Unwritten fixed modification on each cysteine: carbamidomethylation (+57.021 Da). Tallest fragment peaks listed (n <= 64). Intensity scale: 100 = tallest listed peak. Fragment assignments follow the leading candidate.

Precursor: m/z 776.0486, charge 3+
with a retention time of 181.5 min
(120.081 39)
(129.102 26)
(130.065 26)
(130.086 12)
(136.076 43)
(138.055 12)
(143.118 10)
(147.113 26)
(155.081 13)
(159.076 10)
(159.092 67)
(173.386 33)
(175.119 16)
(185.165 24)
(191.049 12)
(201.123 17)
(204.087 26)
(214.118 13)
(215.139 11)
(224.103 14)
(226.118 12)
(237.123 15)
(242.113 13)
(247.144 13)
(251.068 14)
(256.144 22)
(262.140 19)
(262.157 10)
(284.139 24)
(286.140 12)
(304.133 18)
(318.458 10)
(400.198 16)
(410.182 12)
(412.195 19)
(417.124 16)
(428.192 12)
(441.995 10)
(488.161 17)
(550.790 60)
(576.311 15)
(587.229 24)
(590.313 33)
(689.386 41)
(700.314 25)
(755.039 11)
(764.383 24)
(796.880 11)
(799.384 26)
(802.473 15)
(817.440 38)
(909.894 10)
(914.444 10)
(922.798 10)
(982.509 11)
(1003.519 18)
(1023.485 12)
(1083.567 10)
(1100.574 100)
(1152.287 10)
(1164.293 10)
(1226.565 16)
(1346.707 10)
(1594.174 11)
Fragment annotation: 129.102 = y_1-H2O, 130.086 = y_1-NH3, 147.113 = y_1, 155.081 = int PG, 159.092 = imm W, 185.165 = a_2, 201.123 = int SL, 224.103 = int PGS-H2O, 242.113 = int PGS, 256.144 = int WP-CO, 262.140 = y_2, 284.139 = int WP, 286.140 = int DAV, 412.195 = int PWQ, 417.124 = int N(deam)GED, 428.192 = int PGSW, 550.790 = y_9^2+, 590.313 = y_5, 689.386 = y_6, 700.314 = b_7, 764.383 = y_13^2+, 799.384 = b_8, 817.440 = y_7, 1003.519 = y_8, 1100.574 = y_9, 1226.565 = b_12
Call: IVN(deam)GEDAVPGSWPWQVSLQDK
Est. probability: 80%

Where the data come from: Sample conditions: organism: human gut microbiota; material: fecal microbes (stool). The sample was digested using trypsin. Acquisition: HCD on Orbitrap Fusion.